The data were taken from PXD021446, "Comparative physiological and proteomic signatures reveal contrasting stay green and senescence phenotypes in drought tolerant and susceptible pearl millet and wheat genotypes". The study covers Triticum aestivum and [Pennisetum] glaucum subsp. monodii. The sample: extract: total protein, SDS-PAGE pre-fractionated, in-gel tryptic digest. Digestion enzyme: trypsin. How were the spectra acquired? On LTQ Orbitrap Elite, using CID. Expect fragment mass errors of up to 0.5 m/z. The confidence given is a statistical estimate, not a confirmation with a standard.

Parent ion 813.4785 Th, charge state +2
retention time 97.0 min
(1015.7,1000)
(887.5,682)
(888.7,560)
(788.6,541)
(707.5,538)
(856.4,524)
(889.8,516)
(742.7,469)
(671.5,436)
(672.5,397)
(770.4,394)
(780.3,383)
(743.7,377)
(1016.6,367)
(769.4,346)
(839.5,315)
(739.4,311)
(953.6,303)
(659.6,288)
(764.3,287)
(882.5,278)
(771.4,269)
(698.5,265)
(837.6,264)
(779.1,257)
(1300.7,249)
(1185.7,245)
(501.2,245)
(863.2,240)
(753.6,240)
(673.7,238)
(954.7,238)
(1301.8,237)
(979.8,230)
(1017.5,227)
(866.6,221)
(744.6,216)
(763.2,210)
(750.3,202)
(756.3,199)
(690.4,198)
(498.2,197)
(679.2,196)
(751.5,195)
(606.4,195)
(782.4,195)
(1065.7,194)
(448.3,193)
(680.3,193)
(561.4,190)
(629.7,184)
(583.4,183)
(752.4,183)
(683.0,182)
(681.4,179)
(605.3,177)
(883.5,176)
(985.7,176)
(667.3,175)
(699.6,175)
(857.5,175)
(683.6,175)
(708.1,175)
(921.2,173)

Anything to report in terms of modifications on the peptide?
No, none.

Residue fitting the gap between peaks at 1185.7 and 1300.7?
The observed gap, 115.0, agrees with the residue mass of aspartate (D), 115.0.

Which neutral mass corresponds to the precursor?
Multiplying (m/z − 1.00728) by 2 gives a neutral mass of 1624.942 Da.

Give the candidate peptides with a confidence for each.
- VLLDGIQVNLLETAK: 0.99

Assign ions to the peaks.
| m/z | ion |
|---|---|
| 448.3 | y4 |
| 498.2 | b5 |
| 561.4 | y5 |
| 583.4 | a6 |
| 707.5 | y13++ |
| 739.4 | b7 |
| 788.6 | y7 |
| 887.5 | y8 |
| 1015.7 | y9 |
| 1016.6 | y9 13C |
| 1065.7 | b10 |
| 1185.7 | y11 |
| 1300.7 | y12 |
| 1301.8 | y12 13C |

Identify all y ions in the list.
y4, y5, y7, y8, y9, y11, y12 and y13.

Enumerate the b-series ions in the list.
b5, b7 and b10.